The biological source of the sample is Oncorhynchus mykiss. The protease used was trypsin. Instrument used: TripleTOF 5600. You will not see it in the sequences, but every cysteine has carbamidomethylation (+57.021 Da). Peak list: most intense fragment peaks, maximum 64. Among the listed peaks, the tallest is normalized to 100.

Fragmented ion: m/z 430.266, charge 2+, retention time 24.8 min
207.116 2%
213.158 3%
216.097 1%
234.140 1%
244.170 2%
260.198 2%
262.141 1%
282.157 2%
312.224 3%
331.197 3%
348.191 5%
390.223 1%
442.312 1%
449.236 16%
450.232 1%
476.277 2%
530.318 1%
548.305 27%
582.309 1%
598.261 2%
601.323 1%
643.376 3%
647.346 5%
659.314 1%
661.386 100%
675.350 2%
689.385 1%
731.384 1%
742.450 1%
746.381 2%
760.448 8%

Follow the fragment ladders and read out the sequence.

With a charge of 2+, the precursor at m/z 430.266 amounts to 858.517 Da as a neutral molecule.

For the y series, read from the C-terminus and start from water plus a proton (19.018):
y2 234.140: +215.122 = a gap (could be K + S, in either order)
y ion 348.191: +114.051 = tentatively N, or G + G
y ion 449.236: +101.045 = T
y ion 548.305: +99.069 = V
y ion 661.386: +113.081 = L/I
y ion 760.448: +99.062 = V
From: last y ion; to: whole peptide (MH+); difference: 99.08 = V

What the steps support is VVLVT[114.051 Da][215.122 Da]; they leave the rest open. Leu and Ile weigh the same, so both are written L.

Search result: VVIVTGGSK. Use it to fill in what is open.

GG weighs 114.043, for the gap of 114.051.
SK weighs 215.127, for the gap of 215.122.
Peptide mass: 858.517 Da (calculated).

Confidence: firm, 99%
Fragment matches:
234.14: y2
348.19: y4
449.24: y5
548.31: y6
661.39: y7
331.20: y7++
760.45: y8
312.22: b3
643.38: y7-H2O
742.45: y8-H2O
213.16: VI internal
216.10: TGG internal